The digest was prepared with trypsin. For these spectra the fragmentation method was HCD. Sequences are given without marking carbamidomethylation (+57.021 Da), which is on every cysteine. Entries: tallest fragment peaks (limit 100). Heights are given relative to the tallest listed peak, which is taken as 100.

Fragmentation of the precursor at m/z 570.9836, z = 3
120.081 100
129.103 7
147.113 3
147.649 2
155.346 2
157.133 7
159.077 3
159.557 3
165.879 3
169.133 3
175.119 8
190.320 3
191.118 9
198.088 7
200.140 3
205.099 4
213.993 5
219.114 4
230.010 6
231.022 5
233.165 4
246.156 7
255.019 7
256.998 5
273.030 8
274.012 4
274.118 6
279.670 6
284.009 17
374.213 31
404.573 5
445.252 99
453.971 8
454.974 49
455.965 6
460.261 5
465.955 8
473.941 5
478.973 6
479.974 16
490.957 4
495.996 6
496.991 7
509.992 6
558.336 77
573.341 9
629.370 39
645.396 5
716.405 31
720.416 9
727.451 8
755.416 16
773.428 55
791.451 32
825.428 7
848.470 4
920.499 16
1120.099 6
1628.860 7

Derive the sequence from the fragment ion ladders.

A precursor at m/z 570.9836 with charge 3+ means a neutral mass of 1709.929 Da.

y-ion series, C-terminus onward, starting at 19.018 (water plus a proton):
y1 175.119: +156.101 = R
y2 246.156: +71.037 = A
y3 374.213: +128.057 = Q
y4 445.252: +71.039 = A
y5 558.336: +113.084 = L/I
y6 629.370: +71.034 = A
y7 716.405: +87.035 = S
y8 773.428: +57.023 = G
y9 920.499: +147.071 = F
From the last y ion to the whole peptide (MH+): 790.44 = an unresolved gap

b-ion series, N-terminus onward, starting at 1.007 (a proton):
b2 200.140: +199.133 = a gap that may be A + K (this step gives no order)
b4 460.261: +260.121 = a gap that may be L/I + M(+15.99), or P + Y (this step gives no order)
b5 573.341: +113.080 = L/I
b6 720.416: +147.075 = F
b7 791.451: +71.035 = A

Reading, N- to C-terminus: {199.133}{260.121}LFAFGSALAQAR (unresolved stretches are given as masses). Any L could be I.

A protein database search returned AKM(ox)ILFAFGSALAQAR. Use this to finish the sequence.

199.133: AK, 199.132 by calculation
260.121: M(ox)I, 260.119 by calculation
Calculated mass 1709.929 Da; observed 1709.929 Da.

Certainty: 0.99
Peak labels:
  175.119 y1 +R
  246.156 y2 +A
  374.213 y3 +Q
  445.252 y4 +A
  558.336 y5 +L
  279.670 y5(2+)
  629.370 y6 +A
  716.405 y7 +S
  773.428 y8 +G
  920.499 y9 +F
  200.140 b2 +AK
  460.261 b4 +M(ox)I
  573.341 b5 +L
  720.416 b6 +F
  791.451 b7 +A
  755.416 y8-H2O
  727.451 b7-CH4SO
  159.077 SA internal
  191.118 FA-CO internal
  205.099 FG internal
  219.114 FA internal
  120.081 imm(F)